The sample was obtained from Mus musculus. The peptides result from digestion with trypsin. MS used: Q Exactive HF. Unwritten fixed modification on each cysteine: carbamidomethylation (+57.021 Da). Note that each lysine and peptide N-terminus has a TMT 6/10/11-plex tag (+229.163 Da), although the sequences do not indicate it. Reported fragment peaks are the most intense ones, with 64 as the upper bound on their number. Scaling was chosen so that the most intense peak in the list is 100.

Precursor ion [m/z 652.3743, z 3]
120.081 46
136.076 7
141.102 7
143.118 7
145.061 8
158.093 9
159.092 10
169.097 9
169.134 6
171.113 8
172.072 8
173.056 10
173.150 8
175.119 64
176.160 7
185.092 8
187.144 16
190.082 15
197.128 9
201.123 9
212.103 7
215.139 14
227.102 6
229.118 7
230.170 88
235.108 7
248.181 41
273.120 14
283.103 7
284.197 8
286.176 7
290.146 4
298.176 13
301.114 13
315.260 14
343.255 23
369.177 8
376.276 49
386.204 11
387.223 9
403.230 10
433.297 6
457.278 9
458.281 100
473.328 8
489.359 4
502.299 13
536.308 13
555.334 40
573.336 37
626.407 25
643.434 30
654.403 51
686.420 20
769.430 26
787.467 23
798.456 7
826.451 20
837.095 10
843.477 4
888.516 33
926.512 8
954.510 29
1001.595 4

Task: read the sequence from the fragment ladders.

Precursor at m/z 652.3743 and 3+, hence neutral mass 1954.101 Da.

y ions in order from the C-terminus, measured from water plus a proton (19.018):
y1 175.119: +156.101 = R
y2 290.146: +115.027 = D
y3 403.230: +113.084 = L/I
y4 502.299: +99.069 = V
y5 573.336: +71.037 = A
y6 686.420: +113.084 = L/I
y7 787.467: +101.047 = T
y8 888.516: +101.049 = T
y9 1001.595: +113.079 = L/I
From the end of the y ladder to the whole peptide (MH+): 953.51 = a gap of unknown composition

b series (read from the N-terminus; start 1.007, a proton):
b1 343.255: +342.248 = L/I with the terminal +229.16
b2 458.281: +115.026 = D
b3 555.334: +97.053 = P
b4 654.403: +99.069 = V
b5 769.430: +115.027 = tentatively D
b6 826.451: +57.021 = G
b7 954.510: +128.059 = Q

So far the sequence reads LDPV<gap 115.027>GQLTTLAVLDR, with masses in place of the unread parts. Read L as L or I.

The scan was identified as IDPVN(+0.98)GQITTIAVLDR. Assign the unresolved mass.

N(+0.98) accounts for the 115.027 gap (calc. 115.027).
Calculated mass 1954.094 Da; observed 1954.101 Da.

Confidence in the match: secure
Assignments:
y_1 175.12
y_2 290.15
y_3 403.23
y_4 502.30
y_5 573.34
y_6 686.42
y_7 787.47
y_8 888.52
y_9 1001.60
b_1 343.26
b_2 458.28
b_3 555.33
b_4 654.40
b_5 769.43
b_6 826.45
b_7 954.51
y_1-NH3 158.09
y_2-NH3 273.12
y_3-NH3 386.20
a_1 315.26
a_4 626.41
a_6 798.46
a_7 926.51
int(AV-CO) 143.12
int(N(+0.98)G-CO) 145.06
int(PV-CO) 169.13
int(AV) 171.11
int(N(+0.98)G) 173.06
int(IT-CO) 187.14
int(PV) 197.13
int(LD-CO) 201.12
int(IT) 215.14
int(LD) 229.12
int(IAV) 284.20
int(TIA) 286.18
int(N(+0.98)GQ) 301.11
int(PVN(+0.98)G) 369.18
int(TTIA) 387.22
cleaved tag 230.17